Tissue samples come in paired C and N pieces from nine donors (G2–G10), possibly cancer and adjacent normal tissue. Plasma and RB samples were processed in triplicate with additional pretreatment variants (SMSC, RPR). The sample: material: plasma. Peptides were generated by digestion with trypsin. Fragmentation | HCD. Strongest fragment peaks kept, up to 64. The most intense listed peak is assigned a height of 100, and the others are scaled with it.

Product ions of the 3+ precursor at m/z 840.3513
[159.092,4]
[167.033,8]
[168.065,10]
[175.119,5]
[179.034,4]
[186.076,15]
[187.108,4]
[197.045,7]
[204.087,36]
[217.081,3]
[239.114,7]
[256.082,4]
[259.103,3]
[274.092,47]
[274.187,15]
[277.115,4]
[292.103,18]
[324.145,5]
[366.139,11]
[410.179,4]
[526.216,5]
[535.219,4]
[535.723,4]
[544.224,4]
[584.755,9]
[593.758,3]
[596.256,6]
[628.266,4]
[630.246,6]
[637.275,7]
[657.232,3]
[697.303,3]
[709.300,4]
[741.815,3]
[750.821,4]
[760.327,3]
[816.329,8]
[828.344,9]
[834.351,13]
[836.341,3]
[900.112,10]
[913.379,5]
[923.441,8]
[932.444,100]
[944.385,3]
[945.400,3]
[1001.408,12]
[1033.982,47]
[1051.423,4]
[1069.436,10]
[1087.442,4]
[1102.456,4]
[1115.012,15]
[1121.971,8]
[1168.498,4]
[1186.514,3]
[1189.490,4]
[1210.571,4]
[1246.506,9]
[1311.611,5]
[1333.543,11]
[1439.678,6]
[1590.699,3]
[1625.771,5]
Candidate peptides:
1. SGNFGGSRNMGGPYGGGNYGPGGSGGSGG 0.60
Explained peaks: 277.115 = y4, 259.103 = b3, 834.351 = b18^2+, 944.385 = b20^2+, 1121.971 = b25^2+